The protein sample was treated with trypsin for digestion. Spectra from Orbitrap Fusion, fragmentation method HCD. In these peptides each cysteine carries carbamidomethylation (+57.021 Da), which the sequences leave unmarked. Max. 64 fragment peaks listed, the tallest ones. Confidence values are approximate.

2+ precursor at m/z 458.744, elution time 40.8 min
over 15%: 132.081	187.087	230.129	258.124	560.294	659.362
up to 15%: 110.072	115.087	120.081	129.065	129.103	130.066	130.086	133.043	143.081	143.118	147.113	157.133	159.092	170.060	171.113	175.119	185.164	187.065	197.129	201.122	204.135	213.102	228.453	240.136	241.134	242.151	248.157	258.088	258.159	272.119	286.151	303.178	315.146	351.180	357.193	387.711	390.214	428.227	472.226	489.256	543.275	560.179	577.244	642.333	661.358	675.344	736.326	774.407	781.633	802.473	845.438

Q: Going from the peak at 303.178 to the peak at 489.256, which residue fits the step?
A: Between the peaks lies a gap of 186.078, matching tryptophan (W), for which the residue mass is 186.079.

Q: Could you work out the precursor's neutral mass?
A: First m/z − 1.00728, then × 2: 915.473 Da.

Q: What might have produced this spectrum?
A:
#1 AWVAWQR, 99%

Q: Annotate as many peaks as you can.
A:
- int. VA-CO, 143.118
- immonium W, 159.092
- int. VA, 171.113
- y1, 175.119
- a2, 230.129
- b2, 258.124
- y2-NH3, 286.151
- y2, 303.178
- int. WQ, 315.146
- b3, 357.193
- b4, 428.227
- y3-NH3, 472.226
- y3, 489.256
- int. WVAW, 543.275
- y4, 560.294
- y5-NH3, 642.333
- y5, 659.362
- y6, 845.438